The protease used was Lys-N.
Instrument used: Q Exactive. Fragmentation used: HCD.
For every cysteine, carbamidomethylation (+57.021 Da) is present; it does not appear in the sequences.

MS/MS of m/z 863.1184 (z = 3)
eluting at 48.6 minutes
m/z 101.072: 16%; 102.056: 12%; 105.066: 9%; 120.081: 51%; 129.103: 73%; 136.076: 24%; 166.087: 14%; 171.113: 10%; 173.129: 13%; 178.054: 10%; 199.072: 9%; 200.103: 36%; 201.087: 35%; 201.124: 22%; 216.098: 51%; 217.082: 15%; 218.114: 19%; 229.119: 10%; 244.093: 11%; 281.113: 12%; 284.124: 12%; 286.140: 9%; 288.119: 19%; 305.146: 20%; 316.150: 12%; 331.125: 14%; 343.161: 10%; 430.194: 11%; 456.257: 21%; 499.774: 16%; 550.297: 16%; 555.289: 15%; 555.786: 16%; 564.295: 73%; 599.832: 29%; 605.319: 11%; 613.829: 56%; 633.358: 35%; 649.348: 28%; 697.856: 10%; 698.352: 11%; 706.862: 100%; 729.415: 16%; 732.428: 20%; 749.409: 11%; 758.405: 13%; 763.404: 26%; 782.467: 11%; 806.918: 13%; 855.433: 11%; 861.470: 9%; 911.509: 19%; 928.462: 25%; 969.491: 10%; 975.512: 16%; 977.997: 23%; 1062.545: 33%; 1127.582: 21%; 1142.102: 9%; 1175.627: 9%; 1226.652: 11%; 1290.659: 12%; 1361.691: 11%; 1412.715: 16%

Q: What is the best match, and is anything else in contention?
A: KQRQQLESEVADLSNEVKSLSQA
Estimated probability: 99%
Could also be: none in contention

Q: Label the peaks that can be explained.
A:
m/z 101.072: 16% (imm. Q); 102.056: 12% (imm. E); 105.066: 9% (none); 120.081: 51% (none); 129.103: 73% (none); 136.076: 24% (none); 166.087: 14% (none); 171.113: 10% (internal VA); 173.129: 13% (internal LS-CO); 178.054: 10% (none); 199.072: 9% (internal ES-H2O); 200.103: 36% (y2-H2O); 201.087: 35% (y2-NH3); 201.124: 22% (internal LS); 216.098: 51% (internal SQ); 217.082: 15% (internal ES); 218.114: 19% (y2); 229.119: 10% (internal EV); 244.093: 11% (internal NE); 281.113: 12% (none); 284.124: 12% (none); 286.140: 9% (internal VAD); 288.119: 19% (y3-NH3); 305.146: 20% (y3); 316.150: 12% (internal SEV); 331.125: 14% (internal SNE); 343.161: 10% (internal NEV); 430.194: 11% (internal DLSN); 456.257: 21% (b7^2); 499.774: 16% (b8^2); 550.297: 16% (none); 555.289: 15% (b9-H2O^2); 555.786: 16% (b9-NH3^2); 564.295: 73% (b9^2); 599.832: 29% (none); 605.319: 11% (b10-NH3^2); 613.829: 56% (b10^2); 633.358: 35% (y6); 649.348: 28% (b11^2); 697.856: 10% (b12-H2O^2); 698.352: 11% (b12-NH3^2); 706.862: 100% (b12^2); 729.415: 16% (none); 732.428: 20% (y7); 749.409: 11% (none); 758.405: 13% (none); 763.404: 26% (b13^2); 782.467: 11% (b6); 806.918: 13% (b14^2); 855.433: 11% (b15-NH3^2); 861.470: 9% (y8); 911.509: 19% (b7); 928.462: 25% (b16^2); 969.491: 10% (b17-NH3^2); 975.512: 16% (y9); 977.997: 23% (b17^2); 1062.545: 33% (y10); 1127.582: 21% (b9); 1142.102: 9% (b20^2); 1175.627: 9% (y11); 1226.652: 11% (b10); 1290.659: 12% (y12); 1361.691: 11% (y13); 1412.715: 16% (b12)

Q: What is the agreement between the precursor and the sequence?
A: Theoretical m/z = 863.1156, thus error = +3.3 ppm.

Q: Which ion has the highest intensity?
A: Peak m/z 706.862 -> b12^2: the first 12 residues (KQRQQLESEVAD), charge 2+.

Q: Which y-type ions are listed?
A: y2, y3, y6, y7, y8, y9, y10, y11, y12 and y13.

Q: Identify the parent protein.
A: Paramyosin (A0A1I8I3Y4), residues 1848 to 1870 (not unique: other genes encoding it, 2).